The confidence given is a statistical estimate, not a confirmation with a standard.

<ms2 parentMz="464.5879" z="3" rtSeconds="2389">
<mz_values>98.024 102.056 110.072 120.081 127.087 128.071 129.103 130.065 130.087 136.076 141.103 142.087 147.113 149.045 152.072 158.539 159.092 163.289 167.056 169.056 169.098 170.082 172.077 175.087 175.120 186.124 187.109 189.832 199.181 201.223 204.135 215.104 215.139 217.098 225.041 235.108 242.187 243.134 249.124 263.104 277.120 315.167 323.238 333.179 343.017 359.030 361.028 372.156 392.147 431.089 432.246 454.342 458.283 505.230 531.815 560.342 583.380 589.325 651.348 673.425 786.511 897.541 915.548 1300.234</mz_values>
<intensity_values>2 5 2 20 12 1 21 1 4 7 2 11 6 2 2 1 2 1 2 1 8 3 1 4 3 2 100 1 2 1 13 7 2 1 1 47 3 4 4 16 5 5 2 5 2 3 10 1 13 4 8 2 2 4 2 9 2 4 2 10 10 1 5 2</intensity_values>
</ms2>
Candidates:
1) DVDFELIKVEGK (0.99)
Calculated monoisotopic mass: 1390.7344 Da | Intensity explained: 77% | Order not shown by the fragments: D1-V2
Ions assigned:
y1	147.113
y2	204.135
y3	333.179
y4	432.246
y5	560.342
y6	673.425
y7	786.511
y8	915.548
y8++	458.283
y9++	531.815
y10++	589.325
b2	215.104
y1-H2O	129.103
y1-NH3	130.087
y2-H2O	186.124
y3-H2O	315.167
y8-H2O	897.541
a2	187.109
int EL-CO	215.139
int DF-CO	235.108
int IK	242.187
int EL	243.134
int FE-CO	249.124
int DF	263.104
int FE	277.120
int DFE	392.147
int LIKV	454.342
int DFEL	505.230
immonium E	102.056
immonium F	120.081

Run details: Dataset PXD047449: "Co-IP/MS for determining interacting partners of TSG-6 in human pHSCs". Taxon: Homo sapiens. Recorded for this sample: material: primary hepatic stellate cells; treatment: vehicle (PBS); time: 2 h; extract: anti-His tag co-immunoprecipitation. Peptides were generated by digestion with trypsin. The peptide ions were fragmented by HCD; the mass spectrometer was Orbitrap Fusion.